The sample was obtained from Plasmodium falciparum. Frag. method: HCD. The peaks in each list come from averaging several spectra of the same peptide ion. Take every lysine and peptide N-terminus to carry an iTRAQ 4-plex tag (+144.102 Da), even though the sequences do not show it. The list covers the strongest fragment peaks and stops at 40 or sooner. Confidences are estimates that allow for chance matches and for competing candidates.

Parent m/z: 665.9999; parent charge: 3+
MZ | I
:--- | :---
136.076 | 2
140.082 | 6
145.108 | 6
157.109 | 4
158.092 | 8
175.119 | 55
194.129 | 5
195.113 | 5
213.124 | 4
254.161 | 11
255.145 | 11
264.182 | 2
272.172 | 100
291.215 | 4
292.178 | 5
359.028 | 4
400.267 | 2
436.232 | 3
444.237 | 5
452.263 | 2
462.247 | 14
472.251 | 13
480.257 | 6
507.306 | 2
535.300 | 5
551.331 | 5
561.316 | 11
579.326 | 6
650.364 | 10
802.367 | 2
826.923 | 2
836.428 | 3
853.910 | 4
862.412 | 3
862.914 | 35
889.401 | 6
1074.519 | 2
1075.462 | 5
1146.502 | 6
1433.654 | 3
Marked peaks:
  175.119 y1
  272.172 y2
  292.178 b1
  480.257 b3
  579.326 b4
  650.364 b5
  836.428 b7
  862.914 b16++
  157.109 y1-H2O
  158.092 y1-NH3
  254.161 y2-H2O
  255.145 y2-NH3
  462.247 b3-H2O
  561.316 b4-H2O
  853.910 b16-H2O++
  264.182 a1
  452.263 a3
  551.331 a4
  472.251 internal-DTVR
  145.108 cleaved tag
Rank 1: FSTVAGESGSADTVRDPR
Confidence in the match: very likely
Calculated mass: 1994.9779 Da
Matched intensity: 80%
Cleavages seen: 7 of 17
Residues the ladder does not order: S2-T3, G6-E7, S8-D16